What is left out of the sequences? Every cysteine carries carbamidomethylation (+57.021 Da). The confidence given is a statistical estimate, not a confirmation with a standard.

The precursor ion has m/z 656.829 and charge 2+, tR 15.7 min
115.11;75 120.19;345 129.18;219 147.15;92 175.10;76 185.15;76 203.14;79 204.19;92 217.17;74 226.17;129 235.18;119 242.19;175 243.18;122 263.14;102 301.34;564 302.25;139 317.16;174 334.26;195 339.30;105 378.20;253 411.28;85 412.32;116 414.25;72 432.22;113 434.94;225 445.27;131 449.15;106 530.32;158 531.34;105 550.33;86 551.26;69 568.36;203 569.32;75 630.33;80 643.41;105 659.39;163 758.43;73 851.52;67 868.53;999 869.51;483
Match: DSGGQPQLTQPGK
Match confidence: almost certain
Runners-up: nothing close
Modifications: none; Monoisotopic mass: 1311.6419 Da; Share of listed intensity explained: 58%; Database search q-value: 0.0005; Species: Homo sapiens; Observed mass: 1311.643 Da; Order not fixed by the main ion series: D1-S2, P6-Q7, T9-Q10
Fragment annotation: {"147.15": "y1", "204.19": "y2", "301.34": "y3", "530.32": "y5", "643.41": "y6", "868.53": "y8", "434.94": "y8(2+)", "203.14": "b2", "317.16": "b4", "445.27": "b5", "129.18": "y1-H2O", "411.28": "y4-H2O", "412.32": "y4-NH3", "851.52": "y8-NH3", "185.15": "b2-H2O", "242.19": "b3-H2O", "175.10": "a2", "869.51": "y8+i"}

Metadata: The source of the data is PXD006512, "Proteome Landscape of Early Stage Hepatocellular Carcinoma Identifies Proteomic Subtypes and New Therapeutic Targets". The sample derives from Homo sapiens. Tissue lysed in T-PER, FASP tryptic digestion, high-pH reversed-phase tip fractionation into 6 fractions; nanoLC (C18, 78 min gradient) on Orbitrap Fusion, label-free DDA with HCD and ion-trap MS2. Proteins were digested with trypsin. Note that the data were acquired on Orbitrap Fusion with HCD fragmentation. Fragment masses are of low resolution, good to about 0.5 m/z.